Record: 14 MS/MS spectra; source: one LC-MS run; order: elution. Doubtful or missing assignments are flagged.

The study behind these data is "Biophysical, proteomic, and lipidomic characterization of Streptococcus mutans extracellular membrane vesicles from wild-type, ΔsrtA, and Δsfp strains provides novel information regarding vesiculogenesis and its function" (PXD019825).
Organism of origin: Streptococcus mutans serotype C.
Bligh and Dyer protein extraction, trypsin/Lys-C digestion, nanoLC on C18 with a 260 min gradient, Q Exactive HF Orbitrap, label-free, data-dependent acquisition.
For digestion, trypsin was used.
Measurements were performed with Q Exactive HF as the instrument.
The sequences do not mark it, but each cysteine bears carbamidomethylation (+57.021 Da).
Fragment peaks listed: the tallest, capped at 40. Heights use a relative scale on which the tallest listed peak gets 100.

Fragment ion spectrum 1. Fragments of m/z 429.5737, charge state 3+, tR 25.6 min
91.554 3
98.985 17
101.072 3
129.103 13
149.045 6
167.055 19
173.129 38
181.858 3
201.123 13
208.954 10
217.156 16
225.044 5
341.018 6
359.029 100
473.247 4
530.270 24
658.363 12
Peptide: TVEVTVKGPGSGR, 0.90
Formula: C54H95N17O19
Bonds covered: 4 of 12
Neutral mass: 1285.699 Da
Identified fragments: {"473.25": "y5", "530.27": "y6", "658.36": "y7", "201.12": "b2", "173.13": "a2"}

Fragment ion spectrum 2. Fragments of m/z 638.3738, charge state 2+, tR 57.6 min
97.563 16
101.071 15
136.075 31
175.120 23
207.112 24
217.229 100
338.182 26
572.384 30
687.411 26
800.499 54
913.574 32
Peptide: AYQLLDKVGLR, 0.99
Formula: C58H98N16O16
Bonds covered: 5 of 10
Neutral mass: 1274.733 Da
Identified fragments: {"175.12": "y1", "572.38": "y5", "687.41": "y6", "800.50": "y7", "913.57": "y8", "207.11": "a2", "101.07": "Q immonium", "136.08": "Y immonium"}

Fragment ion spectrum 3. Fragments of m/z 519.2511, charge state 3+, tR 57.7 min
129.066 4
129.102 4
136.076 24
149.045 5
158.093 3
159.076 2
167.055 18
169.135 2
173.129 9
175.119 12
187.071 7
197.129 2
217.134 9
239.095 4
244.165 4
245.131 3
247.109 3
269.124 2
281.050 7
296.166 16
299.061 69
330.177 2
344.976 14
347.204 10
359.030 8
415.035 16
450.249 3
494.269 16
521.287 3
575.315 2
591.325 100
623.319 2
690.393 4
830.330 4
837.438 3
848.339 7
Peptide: GATGEGEYTVPFTAR, 0.90
Formula: C68H102N18O24
Bonds covered: 6 of 14
Neutral mass: 1554.731 Da
Identified fragments: {"175.12": "y1", "347.20": "y3", "494.27": "y4", "591.33": "y5", "296.17": "y5^2+", "690.39": "y6", "129.07": "b2", "158.09": "y1-NH3", "330.18": "y3-NH3", "269.12": "b4-H2O", "848.34": "b9-H2O", "159.08": "internal TG", "169.14": "internal VP-CO", "187.07": "internal GE", "197.13": "internal VP", "217.13": "internal PF-CO", "245.13": "internal PF", "136.08": "Y immonium"}

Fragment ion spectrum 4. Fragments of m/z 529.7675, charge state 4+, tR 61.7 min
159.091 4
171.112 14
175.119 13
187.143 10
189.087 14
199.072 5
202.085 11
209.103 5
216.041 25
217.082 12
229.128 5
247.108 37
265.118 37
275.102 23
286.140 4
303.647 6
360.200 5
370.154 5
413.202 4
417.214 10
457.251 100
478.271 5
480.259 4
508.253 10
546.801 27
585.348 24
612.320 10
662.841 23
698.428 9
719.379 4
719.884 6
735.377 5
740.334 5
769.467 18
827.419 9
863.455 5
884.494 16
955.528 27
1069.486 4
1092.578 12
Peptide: EYGIDTLTMHADAIKPGQR, 0.99
Formula: C91H146N26O30S
Bonds covered: 13 of 18
Neutral mass: 2115.041 Da
Identified fragments: {"175.12": "y1", "360.20": "y3", "457.25": "y4", "229.13": "y4^2+", "585.35": "y5", "698.43": "y6", "769.47": "y7", "884.49": "y8", "955.53": "y9", "478.27": "y9^2+", "1092.58": "y10", "546.80": "y10^2+", "612.32": "y11^2+", "662.84": "y12^2+", "719.38": "y13^2+", "827.42": "y15^2+", "275.10": "b2-H2O", "265.12": "a2", "171.11": "internal GI", "189.09": "internal DT-CO", "199.07": "internal DT-H2O", "209.10": "internal HA", "217.08": "internal DT", "286.14": "internal GID", "370.15": "internal TMH", "719.88": "y13^2+ iso1"}

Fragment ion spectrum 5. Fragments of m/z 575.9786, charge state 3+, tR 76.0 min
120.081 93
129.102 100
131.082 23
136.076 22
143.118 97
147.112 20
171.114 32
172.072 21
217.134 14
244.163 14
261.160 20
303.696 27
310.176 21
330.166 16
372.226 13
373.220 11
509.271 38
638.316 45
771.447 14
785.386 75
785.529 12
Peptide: GLPFKEGLVFEAQYK, 0.90
Formula: C83H124N18O22
Bonds covered: 6 of 14
Neutral mass: 1724.914 Da
Identified fragments: {"147.11": "y1", "310.18": "y2", "509.27": "y4", "638.32": "y5", "785.39": "y6", "171.11": "b2", "129.10": "y1-H2O", "143.12": "a2", "120.08": "F immonium", "136.08": "Y immonium"}

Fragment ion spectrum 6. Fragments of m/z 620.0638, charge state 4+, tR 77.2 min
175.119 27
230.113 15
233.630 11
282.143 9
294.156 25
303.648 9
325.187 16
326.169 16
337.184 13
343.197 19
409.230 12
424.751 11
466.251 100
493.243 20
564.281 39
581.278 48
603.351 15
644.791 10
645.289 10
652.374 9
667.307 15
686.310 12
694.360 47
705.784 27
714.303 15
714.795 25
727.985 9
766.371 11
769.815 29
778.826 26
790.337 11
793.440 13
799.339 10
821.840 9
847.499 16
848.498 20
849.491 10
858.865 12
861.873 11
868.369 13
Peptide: VGHIGMYRDEETLEPVEYLVK, 0.60
Neutral mass: 2476.226 Da
Identified fragments: {"847.50": "y7", "294.16": "b3", "686.31": "b12-NH3^2+"}

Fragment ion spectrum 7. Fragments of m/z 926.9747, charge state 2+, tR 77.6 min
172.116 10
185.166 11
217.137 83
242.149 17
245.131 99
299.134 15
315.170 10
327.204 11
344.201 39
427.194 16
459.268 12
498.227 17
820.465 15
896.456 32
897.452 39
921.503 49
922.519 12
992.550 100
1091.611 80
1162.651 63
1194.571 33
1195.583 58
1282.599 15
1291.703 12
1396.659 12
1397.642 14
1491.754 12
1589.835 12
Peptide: YTPSNQAVATFTLAVNR, 0.90
Formula: C82H129N23O26
Bonds covered: 6 of 16
Neutral mass: 1851.935 Da
Identified fragments: {"459.27": "y4", "820.47": "y7", "921.50": "y8", "992.55": "y9", "1091.61": "y10", "1162.65": "y11", "242.15": "internal AVA", "299.13": "internal PSN", "427.19": "internal PSNQ", "498.23": "internal PSNQA"}

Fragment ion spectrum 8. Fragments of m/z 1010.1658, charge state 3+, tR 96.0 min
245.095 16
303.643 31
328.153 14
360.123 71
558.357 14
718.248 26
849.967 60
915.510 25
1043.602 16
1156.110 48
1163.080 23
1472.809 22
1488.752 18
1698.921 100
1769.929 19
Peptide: WGDPM[Oxidation]DPETTLAPLSSAEAKEEVLGQIK, 0.60
Neutral mass: 3027.476 Da
Identified fragments: {"558.36": "y5", "915.51": "y8", "1043.60": "y9", "1698.92": "y16", "849.97": "y16^2+", "1769.93": "y17", "1156.11": "y22^2+", "718.25": "b6", "245.10": "internal PM[Oxidation]", "360.12": "internal DPM[Oxidation]"}

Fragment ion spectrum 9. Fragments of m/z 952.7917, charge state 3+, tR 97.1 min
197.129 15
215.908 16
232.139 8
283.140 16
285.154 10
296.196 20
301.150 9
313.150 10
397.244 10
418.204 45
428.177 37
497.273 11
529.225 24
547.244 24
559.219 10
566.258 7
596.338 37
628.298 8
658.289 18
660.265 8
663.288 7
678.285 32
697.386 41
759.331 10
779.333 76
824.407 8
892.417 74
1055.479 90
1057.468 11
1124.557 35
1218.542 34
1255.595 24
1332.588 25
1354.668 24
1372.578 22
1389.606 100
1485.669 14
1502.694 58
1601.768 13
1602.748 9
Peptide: DGKPVVTPSQDMVLGNYYLTMEGADR, 0.99
Formula: C123H194N32O42S2
Bonds covered: 16 of 25
Neutral mass: 2855.353 Da
Identified fragments: {"418.20": "y4", "547.24": "y5", "678.29": "y6", "779.33": "y7", "892.42": "y8", "1055.48": "y9", "1218.54": "y10", "1332.59": "y11", "1389.61": "y12", "1502.69": "y13", "1601.77": "y14", "301.15": "b3", "497.27": "b5", "596.34": "b6", "697.39": "b7", "1124.56": "b11", "1255.60": "b12", "628.30": "b12^2+", "1354.67": "b13", "658.29": "y11-NH3^2+", "1372.58": "y12-NH3", "1485.67": "y13-NH3", "283.14": "b3-H2O", "197.13": "internal PV", "285.15": "internal LGN", "296.20": "internal PVV", "313.15": "internal PSQ", "397.24": "internal PVVT", "428.18": "internal PSQD", "559.22": "internal PSQDM"}

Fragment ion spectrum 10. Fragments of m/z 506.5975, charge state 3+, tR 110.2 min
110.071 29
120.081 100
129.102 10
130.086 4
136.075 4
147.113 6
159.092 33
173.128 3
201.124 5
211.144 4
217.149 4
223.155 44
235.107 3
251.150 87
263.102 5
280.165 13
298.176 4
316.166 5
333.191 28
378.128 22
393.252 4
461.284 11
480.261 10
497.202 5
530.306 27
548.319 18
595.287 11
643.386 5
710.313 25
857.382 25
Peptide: HLPISIFDDFWK, 0.99
Formula: C75H104N16O18
Bonds covered: 9 of 11
Neutral mass: 1516.771 Da
Identified fragments: {"147.11": "y1", "333.19": "y2", "480.26": "y3", "595.29": "y4", "710.31": "y5", "857.38": "y6", "251.15": "b2", "461.28": "b4", "548.32": "b5", "129.10": "y1-H2O", "130.09": "y1-NH3", "316.17": "y2-NH3", "530.31": "b5-H2O", "643.39": "b6-H2O", "223.16": "a2", "173.13": "internal IS-CO", "201.12": "internal IS", "211.14": "internal LP", "235.11": "internal FD-CO", "263.10": "internal FD", "280.17": "internal PIS-H2O", "298.18": "internal PIS", "378.13": "internal FDD", "110.07": "H immonium", "120.08": "F immonium", "159.09": "W immonium"}

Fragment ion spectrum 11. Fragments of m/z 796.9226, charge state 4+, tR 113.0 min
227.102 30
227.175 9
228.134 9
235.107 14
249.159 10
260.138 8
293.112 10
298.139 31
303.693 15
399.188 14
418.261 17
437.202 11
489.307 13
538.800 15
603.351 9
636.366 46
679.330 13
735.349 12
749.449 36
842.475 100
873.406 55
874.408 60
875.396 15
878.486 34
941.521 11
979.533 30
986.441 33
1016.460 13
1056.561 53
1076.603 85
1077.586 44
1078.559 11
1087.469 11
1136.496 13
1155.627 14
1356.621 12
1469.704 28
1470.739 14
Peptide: DFKDTLHEEQLIKIPEATPTELFASLAK, 0.90
Formula: C145H230N34O46
Bonds covered: 10 of 27
Neutral mass: 3183.661 Da
Identified fragments: {"418.26": "y4", "489.31": "y5", "636.37": "y6", "749.45": "y7", "878.49": "y8", "979.53": "y9", "1076.60": "y10", "538.80": "y10^2+", "986.44": "b8", "1356.62": "b11", "1469.70": "b12", "735.35": "b12^2+", "1155.63": "y21-H2O^2+", "235.11": "a2", "298.14": "internal PEA"}

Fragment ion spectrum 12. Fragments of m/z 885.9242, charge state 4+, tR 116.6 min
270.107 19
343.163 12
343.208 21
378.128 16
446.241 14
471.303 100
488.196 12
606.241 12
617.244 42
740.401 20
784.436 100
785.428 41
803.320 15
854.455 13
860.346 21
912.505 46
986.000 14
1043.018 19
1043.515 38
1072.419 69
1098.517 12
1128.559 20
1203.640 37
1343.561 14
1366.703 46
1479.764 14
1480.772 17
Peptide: MPMQEWGPDLTGIDFDDIIYYQKPTDKPAR, 0.90
Formula: C160H238N38O49S2
Bonds covered: 14 of 29
Neutral mass: 3539.668 Da
Identified fragments: {"343.21": "y3", "471.30": "y4", "784.44": "y7", "1203.64": "y10", "1366.70": "y11", "740.40": "y12^2+", "854.46": "y14^2+", "1043.02": "y17^2+", "488.20": "b4", "617.24": "b5", "803.32": "b6", "860.35": "b7", "1072.42": "b9", "1343.56": "b12", "270.11": "internal GPD", "378.13": "internal DFD", "1043.52": "y17^2+ iso1"}

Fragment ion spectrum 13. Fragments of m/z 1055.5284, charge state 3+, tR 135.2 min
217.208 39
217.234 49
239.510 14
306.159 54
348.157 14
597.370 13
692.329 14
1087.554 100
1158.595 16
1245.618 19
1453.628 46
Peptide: LAADLIGSSWTFASLEQESAPGQISLADMR, 0.60
Neutral mass: 3163.563 Da
Identified fragments: {"306.16": "y2", "692.33": "y6", "1087.55": "y10", "1158.60": "y11", "1245.62": "y12", "597.37": "b6"}

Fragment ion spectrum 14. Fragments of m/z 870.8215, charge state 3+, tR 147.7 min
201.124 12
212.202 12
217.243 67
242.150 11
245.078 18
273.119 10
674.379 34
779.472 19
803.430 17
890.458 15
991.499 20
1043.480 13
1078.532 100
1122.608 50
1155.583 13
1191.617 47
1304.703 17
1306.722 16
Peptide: EDVPKVLNGLGIAIISTSEGLLTDR, 0.90
Formula: C114H196N30O39
Bonds covered: 9 of 24
Neutral mass: 2609.443 Da
Identified fragments: {"674.38": "y6", "803.43": "y7", "890.46": "y8", "991.50": "y9", "1078.53": "y10", "1191.62": "y11", "1304.70": "y12", "245.08": "b2", "1122.61": "b11", "1306.72": "b13", "273.12": "y2-NH3", "201.12": "internal IS", "242.15": "internal GIA"}